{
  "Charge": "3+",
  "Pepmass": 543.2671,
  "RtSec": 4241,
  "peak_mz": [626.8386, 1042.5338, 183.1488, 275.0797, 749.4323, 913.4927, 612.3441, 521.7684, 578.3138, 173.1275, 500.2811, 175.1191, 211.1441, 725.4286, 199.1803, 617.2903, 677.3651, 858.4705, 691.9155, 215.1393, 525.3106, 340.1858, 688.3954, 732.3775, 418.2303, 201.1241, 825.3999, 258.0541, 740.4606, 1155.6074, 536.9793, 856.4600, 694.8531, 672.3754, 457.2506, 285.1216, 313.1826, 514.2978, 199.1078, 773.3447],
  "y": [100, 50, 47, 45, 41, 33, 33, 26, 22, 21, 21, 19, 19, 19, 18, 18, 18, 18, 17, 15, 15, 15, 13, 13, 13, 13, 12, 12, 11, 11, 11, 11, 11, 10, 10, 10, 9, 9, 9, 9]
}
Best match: NC(+57.02)TPIEGMLSHQLK, probability 99%
Mods: carbamidomethylation on C2; Mass error: -3.9 ppm; Cleavage: one end was not made by the enzyme; Stretches of unproven order: N1-C2, H11-K14
Fragment ions:
- internal LS-CO, 173.1275
- internal PI-CO, 183.1488
- internal TP, 199.1078
- internal LS, 201.1241
- internal PI, 211.1441
- b2-NH3, 258.0541
- b2, 275.0797
- internal PIE, 340.1858
- y11^3, 418.2303
- y8^2, 457.2506
- y9^2, 521.7684
- y4, 525.3106
- y10^2, 578.3138
- y5, 612.3441
- y11^2, 626.8386
- y12^2, 677.3651
- y6, 725.4286
- y7, 856.4600
- y8, 913.4927
- y9, 1042.5338
- y10, 1155.6074

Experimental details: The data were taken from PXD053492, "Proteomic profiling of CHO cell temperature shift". Sample organism: Cricetulus griseus. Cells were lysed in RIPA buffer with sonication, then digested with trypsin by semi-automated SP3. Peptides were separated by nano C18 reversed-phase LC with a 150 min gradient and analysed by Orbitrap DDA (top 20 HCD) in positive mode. Cleavage enzyme: trypsin. Instrument used: Orbitrap Eclipse. Fragmentation used: HCD.